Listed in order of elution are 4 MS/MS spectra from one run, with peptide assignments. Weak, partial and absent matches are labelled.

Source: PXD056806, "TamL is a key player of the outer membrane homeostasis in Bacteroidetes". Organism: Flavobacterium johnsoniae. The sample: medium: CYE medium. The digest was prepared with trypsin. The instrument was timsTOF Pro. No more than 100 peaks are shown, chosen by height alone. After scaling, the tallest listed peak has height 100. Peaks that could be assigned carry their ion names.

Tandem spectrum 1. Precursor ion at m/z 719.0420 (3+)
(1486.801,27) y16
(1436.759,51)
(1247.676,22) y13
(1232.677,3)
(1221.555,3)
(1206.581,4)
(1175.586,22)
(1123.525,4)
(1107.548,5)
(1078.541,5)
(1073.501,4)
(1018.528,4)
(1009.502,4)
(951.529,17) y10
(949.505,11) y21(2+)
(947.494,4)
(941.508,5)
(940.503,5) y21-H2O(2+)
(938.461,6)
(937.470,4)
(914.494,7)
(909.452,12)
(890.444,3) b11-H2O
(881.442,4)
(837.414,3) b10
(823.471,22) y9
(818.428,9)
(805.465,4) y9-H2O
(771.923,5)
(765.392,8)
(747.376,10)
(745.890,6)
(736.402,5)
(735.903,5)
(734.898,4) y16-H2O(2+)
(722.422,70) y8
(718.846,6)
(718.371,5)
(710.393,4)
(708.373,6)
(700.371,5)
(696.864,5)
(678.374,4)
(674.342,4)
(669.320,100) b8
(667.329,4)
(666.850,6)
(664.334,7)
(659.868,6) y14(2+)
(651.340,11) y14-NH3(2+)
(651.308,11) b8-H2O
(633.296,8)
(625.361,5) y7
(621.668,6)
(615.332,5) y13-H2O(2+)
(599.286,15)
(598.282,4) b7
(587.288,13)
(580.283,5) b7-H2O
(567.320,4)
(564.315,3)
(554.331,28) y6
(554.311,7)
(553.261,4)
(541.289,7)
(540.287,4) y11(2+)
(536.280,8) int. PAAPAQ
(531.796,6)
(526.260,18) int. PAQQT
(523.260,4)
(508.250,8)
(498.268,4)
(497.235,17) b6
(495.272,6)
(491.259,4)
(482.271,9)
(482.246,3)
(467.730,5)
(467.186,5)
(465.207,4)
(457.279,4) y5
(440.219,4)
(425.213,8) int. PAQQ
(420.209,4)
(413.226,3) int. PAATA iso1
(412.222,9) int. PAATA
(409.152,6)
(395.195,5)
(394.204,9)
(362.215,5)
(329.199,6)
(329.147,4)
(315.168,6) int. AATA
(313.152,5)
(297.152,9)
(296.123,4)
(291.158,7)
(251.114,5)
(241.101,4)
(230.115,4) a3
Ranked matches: {"GEAPAATAPAAPAQQTPAPAAPAK": "confident"}

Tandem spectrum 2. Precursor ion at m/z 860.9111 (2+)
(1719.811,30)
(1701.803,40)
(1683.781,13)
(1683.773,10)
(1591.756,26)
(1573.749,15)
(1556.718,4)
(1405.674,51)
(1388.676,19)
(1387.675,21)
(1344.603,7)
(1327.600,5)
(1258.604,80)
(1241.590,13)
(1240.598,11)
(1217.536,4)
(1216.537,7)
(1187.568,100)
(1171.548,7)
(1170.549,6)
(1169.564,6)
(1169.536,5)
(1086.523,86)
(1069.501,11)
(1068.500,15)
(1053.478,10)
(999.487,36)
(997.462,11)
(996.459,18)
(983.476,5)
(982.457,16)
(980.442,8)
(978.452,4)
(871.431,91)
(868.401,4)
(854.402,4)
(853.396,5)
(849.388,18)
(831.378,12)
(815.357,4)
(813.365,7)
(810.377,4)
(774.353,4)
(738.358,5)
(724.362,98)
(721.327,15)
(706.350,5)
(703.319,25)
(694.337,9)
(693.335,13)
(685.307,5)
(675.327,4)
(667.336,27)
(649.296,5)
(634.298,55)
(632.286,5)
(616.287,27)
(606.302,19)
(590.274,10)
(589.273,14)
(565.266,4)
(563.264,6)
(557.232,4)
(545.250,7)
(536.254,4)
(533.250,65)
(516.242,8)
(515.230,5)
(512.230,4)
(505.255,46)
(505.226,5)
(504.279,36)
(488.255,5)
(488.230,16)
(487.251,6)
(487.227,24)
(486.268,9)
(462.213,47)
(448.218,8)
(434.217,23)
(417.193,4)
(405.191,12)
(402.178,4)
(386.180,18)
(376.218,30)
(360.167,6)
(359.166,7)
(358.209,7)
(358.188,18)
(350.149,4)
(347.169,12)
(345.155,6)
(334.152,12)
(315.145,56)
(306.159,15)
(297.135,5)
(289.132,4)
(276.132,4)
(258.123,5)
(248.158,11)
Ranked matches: unassigned
A peptide near this m/z would explain some peaks: GAWFATSQFGYQQTK (2+), giving y2 248.158, b3 315.145, y3 376.218, b4 462.213, y4 504.279, b5 533.250, b6 634.298, b7 721.327, y6 724.362, b8 849.388, y7 871.431, b9 996.459, y8 999.487, b10 1053.478, y9 1086.523, y10 1187.568, b11 1216.537, y11 1258.604, b12 1344.603, y12 1405.674, y13 1591.756

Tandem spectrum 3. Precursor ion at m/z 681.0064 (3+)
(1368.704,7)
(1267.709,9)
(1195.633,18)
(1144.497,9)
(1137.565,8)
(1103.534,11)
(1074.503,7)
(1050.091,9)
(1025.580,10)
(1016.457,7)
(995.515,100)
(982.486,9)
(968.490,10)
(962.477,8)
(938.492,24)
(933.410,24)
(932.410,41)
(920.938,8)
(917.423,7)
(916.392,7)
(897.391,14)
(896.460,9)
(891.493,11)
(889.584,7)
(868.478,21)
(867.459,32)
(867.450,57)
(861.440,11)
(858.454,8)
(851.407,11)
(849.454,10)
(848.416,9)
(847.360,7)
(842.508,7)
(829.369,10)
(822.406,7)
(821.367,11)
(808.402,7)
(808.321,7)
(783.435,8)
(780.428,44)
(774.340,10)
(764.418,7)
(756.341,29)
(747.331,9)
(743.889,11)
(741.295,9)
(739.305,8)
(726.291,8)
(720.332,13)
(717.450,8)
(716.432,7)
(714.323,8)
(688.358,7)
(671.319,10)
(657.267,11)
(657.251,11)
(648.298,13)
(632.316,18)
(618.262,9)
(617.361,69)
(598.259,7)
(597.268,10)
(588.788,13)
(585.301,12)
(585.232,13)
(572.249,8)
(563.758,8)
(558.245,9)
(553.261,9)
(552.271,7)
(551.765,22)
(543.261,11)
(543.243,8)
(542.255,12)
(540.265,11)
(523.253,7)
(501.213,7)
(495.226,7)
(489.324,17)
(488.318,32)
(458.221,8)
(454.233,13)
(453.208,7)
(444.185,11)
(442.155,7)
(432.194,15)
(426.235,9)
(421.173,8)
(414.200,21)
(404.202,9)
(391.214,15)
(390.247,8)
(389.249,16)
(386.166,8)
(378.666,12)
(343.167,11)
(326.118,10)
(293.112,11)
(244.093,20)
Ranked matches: not identified
A peptide near this m/z would explain some peaks: VGDAAQMTASLGASYEVLTR (3+), giving y3 389.249, b5 414.200, y4 488.318, b6 542.255, y5 617.361, b8 774.340, y6 780.428, y7 867.459, b10 932.410, y8 938.492, y9 995.515, y11 1195.633

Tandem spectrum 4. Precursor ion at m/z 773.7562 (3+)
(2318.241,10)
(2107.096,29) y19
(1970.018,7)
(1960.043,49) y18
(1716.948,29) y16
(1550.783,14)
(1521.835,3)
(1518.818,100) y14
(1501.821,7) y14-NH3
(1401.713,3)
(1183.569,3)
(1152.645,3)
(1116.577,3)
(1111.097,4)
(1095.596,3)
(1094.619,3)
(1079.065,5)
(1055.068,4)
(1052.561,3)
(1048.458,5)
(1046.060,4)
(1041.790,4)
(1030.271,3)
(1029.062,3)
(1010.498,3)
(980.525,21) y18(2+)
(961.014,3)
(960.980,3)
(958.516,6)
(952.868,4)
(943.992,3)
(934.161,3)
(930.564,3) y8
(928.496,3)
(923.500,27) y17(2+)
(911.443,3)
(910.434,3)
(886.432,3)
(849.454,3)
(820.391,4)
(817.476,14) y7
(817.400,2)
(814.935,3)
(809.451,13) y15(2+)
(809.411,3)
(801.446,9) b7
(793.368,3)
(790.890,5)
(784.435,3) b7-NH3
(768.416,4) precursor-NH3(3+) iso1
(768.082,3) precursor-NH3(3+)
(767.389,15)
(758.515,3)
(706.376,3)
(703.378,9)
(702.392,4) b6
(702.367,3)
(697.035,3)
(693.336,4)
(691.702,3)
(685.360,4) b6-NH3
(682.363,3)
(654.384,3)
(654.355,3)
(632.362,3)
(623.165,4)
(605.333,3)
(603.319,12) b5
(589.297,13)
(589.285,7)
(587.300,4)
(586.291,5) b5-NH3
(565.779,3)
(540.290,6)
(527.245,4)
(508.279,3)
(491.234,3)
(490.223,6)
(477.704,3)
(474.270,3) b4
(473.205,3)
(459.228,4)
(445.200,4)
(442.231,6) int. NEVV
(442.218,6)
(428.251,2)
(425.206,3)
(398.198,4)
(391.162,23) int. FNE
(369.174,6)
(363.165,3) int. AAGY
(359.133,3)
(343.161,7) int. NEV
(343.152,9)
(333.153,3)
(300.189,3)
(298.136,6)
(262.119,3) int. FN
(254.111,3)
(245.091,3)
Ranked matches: {"VLFNEVVPEAAGYINDVLTKK": "fairly confident"}